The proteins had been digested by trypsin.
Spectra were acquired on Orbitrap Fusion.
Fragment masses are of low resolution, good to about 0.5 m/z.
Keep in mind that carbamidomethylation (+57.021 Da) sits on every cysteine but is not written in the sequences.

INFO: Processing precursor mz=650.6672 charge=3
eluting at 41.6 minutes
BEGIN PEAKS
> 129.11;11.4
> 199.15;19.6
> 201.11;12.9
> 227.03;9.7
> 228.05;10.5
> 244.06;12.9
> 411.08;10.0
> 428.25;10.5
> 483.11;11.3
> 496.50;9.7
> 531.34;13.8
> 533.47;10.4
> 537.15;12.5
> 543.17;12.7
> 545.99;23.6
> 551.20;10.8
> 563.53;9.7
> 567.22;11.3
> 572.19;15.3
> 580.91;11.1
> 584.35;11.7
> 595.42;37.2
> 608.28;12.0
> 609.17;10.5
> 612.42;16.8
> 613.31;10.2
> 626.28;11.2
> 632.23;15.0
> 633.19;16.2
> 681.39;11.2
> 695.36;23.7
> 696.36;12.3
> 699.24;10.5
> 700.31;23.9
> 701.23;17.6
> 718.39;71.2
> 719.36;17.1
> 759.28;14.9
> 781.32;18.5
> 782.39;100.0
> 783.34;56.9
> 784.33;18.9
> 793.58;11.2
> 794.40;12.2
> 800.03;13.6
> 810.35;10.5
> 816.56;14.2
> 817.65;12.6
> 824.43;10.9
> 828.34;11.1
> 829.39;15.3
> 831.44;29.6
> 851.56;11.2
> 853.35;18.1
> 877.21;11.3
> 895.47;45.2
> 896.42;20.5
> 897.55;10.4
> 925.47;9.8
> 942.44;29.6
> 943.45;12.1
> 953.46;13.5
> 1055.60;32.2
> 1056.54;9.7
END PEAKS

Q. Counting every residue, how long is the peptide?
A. Number of residues: 18.

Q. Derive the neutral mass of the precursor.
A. Take the m/z, subtract 1.00728, multiply what remains by 3, and you get 1948.980 Da.

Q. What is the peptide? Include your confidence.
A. LLNEAASENLISSSQM[Oxidation]VK
Confidence: 99%

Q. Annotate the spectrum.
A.
608.28	y5+
695.36	y6+
782.39	y7+
895.47	y8+
626.28	y11++
612.42	b6+
828.34	b8+
942.44	b9+
1055.60	b10+
129.11	y1-H2O+
595.42	b6-NH3+
681.39	b7-H2O+
199.15	a2+
696.36	y6+ isotope
783.34	y7+ isotope
896.42	y8+ isotope
943.45	b9+ isotope
1056.54	b10+ isotope

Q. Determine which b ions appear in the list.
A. b6, b8, b9 and b10.

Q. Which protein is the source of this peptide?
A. MA3 DOMAIN-CONTAINING TRANSLATION REGULATORY FACTOR 3 (MRF3, Q8W4Q4), residues 338 to 355 (shared; other genes: 1).